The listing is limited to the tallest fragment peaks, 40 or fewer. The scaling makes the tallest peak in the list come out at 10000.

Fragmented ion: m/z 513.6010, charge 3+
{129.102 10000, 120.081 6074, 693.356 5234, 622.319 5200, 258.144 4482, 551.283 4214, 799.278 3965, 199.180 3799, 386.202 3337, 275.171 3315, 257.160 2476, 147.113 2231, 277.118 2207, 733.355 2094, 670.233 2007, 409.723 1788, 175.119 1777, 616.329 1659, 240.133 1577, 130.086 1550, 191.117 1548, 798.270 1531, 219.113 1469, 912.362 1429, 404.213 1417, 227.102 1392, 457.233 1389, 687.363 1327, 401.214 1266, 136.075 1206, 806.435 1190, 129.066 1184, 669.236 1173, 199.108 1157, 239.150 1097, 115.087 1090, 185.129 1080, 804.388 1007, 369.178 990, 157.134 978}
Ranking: {"KMKDTELAAFEQK": "99%"}
Calculated mass: 1537.7810 Da
Precursor mass error: +0.1 ppm
Share of listed intensity explained: 64%
Cleavages seen: 7 of 12
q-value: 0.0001
Residues whose order the peaks leave open: K1-E6
Explained peaks: [(147.113, "y(1)"), (275.171, "y(2)"), (404.213, "y(3)"), (551.283, "y(4)"), (622.319, "y(5)"), (693.356, "y(6)"), (806.435, "y(7)"), (733.355, "b(6)"), (129.102, "y(1)-H2O"), (130.086, "y(1)-NH3"), (257.160, "y(2)-H2O"), (258.144, "y(2)-NH3"), (386.202, "y(3)-H2O"), (157.134, "int LA-CO"), (185.129, "int LA"), (191.117, "int AF-CO"), (219.113, "int AF"), (277.118, "int FE"), (120.081, "immonium F")]

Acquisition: Protease: trypsin. Mass spectrometer: Q Exactive. Fragmentation method: HCD.